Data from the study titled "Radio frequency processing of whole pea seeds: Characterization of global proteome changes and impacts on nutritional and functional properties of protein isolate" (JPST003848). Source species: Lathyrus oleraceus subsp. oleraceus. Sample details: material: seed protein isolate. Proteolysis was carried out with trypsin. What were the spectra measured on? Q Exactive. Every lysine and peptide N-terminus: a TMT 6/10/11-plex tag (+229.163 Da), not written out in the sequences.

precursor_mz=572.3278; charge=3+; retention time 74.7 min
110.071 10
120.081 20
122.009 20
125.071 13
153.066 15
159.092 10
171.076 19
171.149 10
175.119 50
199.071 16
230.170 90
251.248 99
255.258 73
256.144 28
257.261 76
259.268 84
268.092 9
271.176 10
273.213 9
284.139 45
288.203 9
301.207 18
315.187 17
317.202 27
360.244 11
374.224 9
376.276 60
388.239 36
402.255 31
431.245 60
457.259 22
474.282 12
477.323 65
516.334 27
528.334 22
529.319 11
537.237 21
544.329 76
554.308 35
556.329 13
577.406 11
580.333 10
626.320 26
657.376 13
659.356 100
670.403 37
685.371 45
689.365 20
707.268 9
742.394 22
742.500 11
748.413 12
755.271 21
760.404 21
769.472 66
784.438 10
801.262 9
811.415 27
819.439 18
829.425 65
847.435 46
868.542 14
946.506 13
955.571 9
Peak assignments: 159.092 [imm(W)], 175.119 [y(1)], 230.170 [whole tag], 271.176 [y(2)-17], 288.203 [y(2)], 317.202 [b(1)], 374.224 [b(2)], 431.245 [b(3)], 457.259 [y(3)-17], 474.282 [y(3)], 516.334 [a(4)], 544.329 [b(4)], 554.308 [y(4)-17], 659.356 [b(5)], 670.403 [y(5)], 742.394 [b(6)-18], 760.404 [b(6)], 769.472 [y(6)], 819.439 [a(7)], 829.425 [b(7)-18], 847.435 [b(7)], 868.542 [y(7)], 946.506 [b(8)], 955.571 [y(8)]
Suggested sequence: SGGLDTSVVVPWLR
Est. probability: 99%
Alternative assignments: none
Modified residues: only the fixed ones | Elemental formula: C75[13C]4H128N19[15N]O22 | Theoretical neutral mass: 1713.9617 Da | Error: -0.1 ppm | Bond coverage: 12 of 13 | Precursor neutral mass: 1713.962 Da